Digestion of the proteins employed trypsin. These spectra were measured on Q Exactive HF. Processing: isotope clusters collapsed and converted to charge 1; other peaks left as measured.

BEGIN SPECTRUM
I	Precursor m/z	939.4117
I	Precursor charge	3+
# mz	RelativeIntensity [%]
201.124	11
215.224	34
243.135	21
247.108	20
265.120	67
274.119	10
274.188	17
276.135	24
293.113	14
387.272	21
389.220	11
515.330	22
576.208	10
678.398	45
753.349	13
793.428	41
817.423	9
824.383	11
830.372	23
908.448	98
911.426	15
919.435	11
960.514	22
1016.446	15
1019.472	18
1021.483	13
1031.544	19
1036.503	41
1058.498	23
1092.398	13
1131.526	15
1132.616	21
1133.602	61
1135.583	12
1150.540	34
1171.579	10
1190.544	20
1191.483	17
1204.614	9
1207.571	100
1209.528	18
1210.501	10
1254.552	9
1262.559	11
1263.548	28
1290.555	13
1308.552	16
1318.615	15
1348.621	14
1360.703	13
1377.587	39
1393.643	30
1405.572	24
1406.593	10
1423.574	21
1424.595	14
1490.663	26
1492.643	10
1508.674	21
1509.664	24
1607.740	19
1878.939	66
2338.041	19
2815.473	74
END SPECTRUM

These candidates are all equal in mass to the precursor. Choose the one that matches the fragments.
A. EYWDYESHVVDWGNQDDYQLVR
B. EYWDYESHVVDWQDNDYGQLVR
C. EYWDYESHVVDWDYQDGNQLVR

A, sequence EYWDYESHVVDWGNQDDYQLVR.

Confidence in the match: very high, 99%
Ion assignments: 265.120 -> a2, 274.188 -> y2, 293.113 -> b2, 387.272 -> y3, 515.330 -> y4, 576.208 -> b4-H2O, 678.398 -> y5, 793.428 -> y6, 908.448 -> y7, 1019.472 -> y8-NH3, 1021.483 -> y17-H2O++, 1036.503 -> y8, 1092.398 -> b8-H2O, 1150.540 -> y9, 1190.544 -> y10-NH3, 1191.483 -> b9-H2O, 1207.571 -> y10, 1262.559 -> y20++, 1290.555 -> b10-H2O, 1308.552 -> b10, 1393.643 -> y11, 1405.572 -> b11-H2O, 1423.574 -> b11, 1490.663 -> y12-H2O, 1508.674 -> y12, 1607.740 -> y13, 2338.041 -> y19